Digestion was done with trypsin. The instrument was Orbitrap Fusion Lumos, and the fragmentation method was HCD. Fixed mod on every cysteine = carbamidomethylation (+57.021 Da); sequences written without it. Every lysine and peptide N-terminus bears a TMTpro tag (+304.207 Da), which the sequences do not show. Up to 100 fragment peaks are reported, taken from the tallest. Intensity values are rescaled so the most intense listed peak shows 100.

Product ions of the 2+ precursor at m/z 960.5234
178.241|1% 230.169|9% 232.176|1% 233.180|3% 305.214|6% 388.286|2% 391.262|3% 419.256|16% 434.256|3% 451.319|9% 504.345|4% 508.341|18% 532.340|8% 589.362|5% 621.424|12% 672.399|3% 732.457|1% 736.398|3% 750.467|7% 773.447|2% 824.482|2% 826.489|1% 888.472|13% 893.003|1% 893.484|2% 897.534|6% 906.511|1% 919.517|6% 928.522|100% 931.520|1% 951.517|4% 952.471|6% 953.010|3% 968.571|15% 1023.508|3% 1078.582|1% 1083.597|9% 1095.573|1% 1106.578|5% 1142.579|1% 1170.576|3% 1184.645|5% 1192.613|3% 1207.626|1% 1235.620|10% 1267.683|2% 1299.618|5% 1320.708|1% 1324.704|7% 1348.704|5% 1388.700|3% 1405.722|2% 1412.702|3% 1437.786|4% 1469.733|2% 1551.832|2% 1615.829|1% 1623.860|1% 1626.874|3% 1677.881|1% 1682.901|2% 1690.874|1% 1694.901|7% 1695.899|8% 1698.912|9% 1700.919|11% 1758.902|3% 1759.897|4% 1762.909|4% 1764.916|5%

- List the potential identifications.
  1) NLGM[Oxidation]TDAFELGK, 99%

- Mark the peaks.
  intact tag 305.214; a1 391.262; b1 419.256; y1 451.319; a2 504.345; y2 508.341; b2 532.340; b3 589.362; y3 621.424; b4-CH4SO 672.399; y4-H2O 732.457; b4 736.398; y4 750.467; b5-CH4SO 773.447; b6-CH4SO 888.472; y5 897.534; prec-CH4SO^2 928.522; prec-H2O^2 951.517; b6 952.471; y6 968.571; b7 1023.508; y7 1083.597; b8-CH4SO 1106.578; a8 1142.579; b8 1170.576; y8 1184.645; b9-CH4SO 1235.620; y9-CH4SO 1267.683; b9 1299.618; y10-CH4SO 1324.704; b10-CH4SO 1348.704; y10 1388.700; b11-CH4SO 1405.722; b10 1412.702; y11-CH4SO 1437.786; b11 1469.733

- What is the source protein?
  Serpin B6 (SERPINB6, P35237), residues 288 to 299.